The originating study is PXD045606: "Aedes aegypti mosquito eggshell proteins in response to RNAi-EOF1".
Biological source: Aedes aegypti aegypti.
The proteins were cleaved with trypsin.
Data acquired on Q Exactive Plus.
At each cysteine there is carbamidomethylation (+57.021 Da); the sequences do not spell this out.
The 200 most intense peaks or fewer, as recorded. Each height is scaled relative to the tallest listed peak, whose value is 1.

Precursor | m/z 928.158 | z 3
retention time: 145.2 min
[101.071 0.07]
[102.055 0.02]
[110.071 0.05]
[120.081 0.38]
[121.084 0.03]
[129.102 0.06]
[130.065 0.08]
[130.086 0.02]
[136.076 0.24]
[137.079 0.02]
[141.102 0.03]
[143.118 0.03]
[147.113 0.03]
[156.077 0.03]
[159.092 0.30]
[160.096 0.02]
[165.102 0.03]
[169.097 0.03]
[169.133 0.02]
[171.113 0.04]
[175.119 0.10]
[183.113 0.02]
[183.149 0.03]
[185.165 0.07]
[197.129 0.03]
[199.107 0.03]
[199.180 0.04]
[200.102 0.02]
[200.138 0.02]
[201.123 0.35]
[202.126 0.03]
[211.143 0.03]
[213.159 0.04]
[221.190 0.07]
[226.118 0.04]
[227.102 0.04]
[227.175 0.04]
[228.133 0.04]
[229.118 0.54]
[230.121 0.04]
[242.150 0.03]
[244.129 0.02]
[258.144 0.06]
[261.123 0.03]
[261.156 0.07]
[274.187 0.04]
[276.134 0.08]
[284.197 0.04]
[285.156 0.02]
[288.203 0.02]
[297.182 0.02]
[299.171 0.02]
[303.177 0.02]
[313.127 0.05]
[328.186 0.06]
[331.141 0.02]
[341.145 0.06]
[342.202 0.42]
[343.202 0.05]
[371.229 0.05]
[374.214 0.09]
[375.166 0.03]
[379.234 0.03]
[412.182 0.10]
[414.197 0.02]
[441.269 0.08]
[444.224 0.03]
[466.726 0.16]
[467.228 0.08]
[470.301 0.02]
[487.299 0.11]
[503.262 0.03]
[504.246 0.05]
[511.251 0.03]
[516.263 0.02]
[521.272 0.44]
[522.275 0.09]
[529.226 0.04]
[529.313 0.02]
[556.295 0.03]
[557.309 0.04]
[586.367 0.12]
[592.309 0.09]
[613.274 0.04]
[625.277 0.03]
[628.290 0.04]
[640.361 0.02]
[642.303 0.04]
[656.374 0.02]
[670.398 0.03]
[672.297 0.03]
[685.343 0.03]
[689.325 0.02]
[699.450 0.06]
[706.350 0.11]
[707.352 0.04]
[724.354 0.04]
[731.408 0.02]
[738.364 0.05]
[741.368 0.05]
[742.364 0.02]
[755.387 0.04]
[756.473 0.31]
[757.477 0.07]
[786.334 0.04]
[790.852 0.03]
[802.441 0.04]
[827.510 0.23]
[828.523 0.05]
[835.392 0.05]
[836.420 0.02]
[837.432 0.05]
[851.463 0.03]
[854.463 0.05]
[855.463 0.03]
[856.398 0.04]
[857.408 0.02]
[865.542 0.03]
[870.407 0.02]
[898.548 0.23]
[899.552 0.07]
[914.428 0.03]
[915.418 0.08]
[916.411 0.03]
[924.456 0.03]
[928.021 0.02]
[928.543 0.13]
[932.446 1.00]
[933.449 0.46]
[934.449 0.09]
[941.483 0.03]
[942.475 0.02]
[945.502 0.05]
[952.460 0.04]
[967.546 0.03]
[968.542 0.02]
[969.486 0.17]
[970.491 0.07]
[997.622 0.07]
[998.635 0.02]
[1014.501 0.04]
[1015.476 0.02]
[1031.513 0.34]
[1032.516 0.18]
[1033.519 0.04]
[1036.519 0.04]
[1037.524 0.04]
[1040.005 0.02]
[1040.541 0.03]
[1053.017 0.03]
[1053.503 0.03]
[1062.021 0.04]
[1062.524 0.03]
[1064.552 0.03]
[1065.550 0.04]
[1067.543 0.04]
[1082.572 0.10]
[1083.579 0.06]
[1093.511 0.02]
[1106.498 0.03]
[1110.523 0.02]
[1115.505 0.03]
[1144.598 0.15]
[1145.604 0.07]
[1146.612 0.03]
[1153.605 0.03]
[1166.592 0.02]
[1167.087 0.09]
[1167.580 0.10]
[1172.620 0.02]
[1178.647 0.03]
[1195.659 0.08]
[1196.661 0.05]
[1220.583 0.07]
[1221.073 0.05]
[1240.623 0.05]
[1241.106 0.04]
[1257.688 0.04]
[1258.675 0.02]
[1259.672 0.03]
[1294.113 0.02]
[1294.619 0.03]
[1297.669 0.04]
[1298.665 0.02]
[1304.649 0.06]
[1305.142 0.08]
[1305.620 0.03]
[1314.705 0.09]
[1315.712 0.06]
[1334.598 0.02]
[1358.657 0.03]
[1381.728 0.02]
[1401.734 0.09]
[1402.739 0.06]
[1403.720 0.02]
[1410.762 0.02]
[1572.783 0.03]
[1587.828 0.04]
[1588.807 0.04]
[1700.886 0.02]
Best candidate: DIIVDEGNLLLWSGLIVPENAPYNK
Confidence in the match: 0.99
Mods: none
Calculated monoisotopic mass: 2781.4589 Da
Share of listed intensity explained: 61%
Bond coverage: 21 of 24
Protein's organism: Aedes aegypti
Peak labels: 102.055 is immonium E; 129.102 is y1-18; 130.086 is y1-17; 136.076 is immonium Y; 137.079 is immonium Y 13C; 141.102 is internal AP-28; 143.118 is internal GL-28; 147.113 is y1; 159.092 is immonium W; 160.096 is immonium W 13C; 169.097 is internal AP; 169.133 is internal VP-28; 171.113 is internal GL; 185.165 is internal IV-28; 197.129 is internal VP; 199.107 is internal PE-28; 199.180 is internal II-28; 200.138 is internal NL-28; 201.123 is a2; 202.126 is a2 13C; 213.159 is internal IV; 227.102 is internal PE; 227.175 is internal II; 228.133 is internal NL; 229.118 is b2; 230.121 is b2 13C; 244.129 is y2-17; 258.144 is internal SGL; 261.123 is internal PY; 261.156 is y2; 284.197 is internal GLI; 285.156 is internal GNL; 313.127 is internal WSG-18; 328.186 is internal IVD; 331.141 is internal WSG; 341.145 is internal PEN; 342.202 is b3; 343.202 is b3 13C; 371.229 is internal SGLI; 375.166 is internal PYN; 412.182 is internal PENA; 414.197 is internal EGNL; 441.269 is b4; 444.224 is internal LWSG; 466.726 is y8^2; 467.228 is y8^2 13C; 503.262 is y4-18; 504.246 is y4-17; 516.263 is y9^2; 521.272 is y4; 522.275 is y4 13C; 556.295 is b5; 592.309 is y5; 672.297 is internal PENAPY; 685.343 is b6; 689.325 is y6-17; 706.350 is y6; 707.352 is y6 13C; 724.354 is b7-18; 835.392 is y7; 856.398 is b8; 857.408 is b8 13C; 914.428 is y8-18; 915.418 is y8-17; 932.446 is y8; 933.449 is y8 13C; 934.449 is y8 13C2; 952.460 is b9-17; 969.486 is b9; 970.491 is b9 13C; 1031.513 is y9; 1032.516 is y9 13C; 1033.519 is y9 13C2; 1064.552 is b10-18; 1065.550 is b10-17; 1082.572 is b10; 1083.579 is b10 13C; 1144.598 is y10; 1145.604 is y10 13C; 1146.612 is y10 13C2; 1195.659 is b11; 1196.661 is b11 13C; 1257.688 is y11; 1297.669 is y12-17; 1298.665 is y12-17 13C; 1314.705 is y12; 1315.712 is y12 13C; 1381.728 is b12; 1401.734 is y13; 1402.739 is y13 13C; 1587.828 is y14; 1700.886 is y15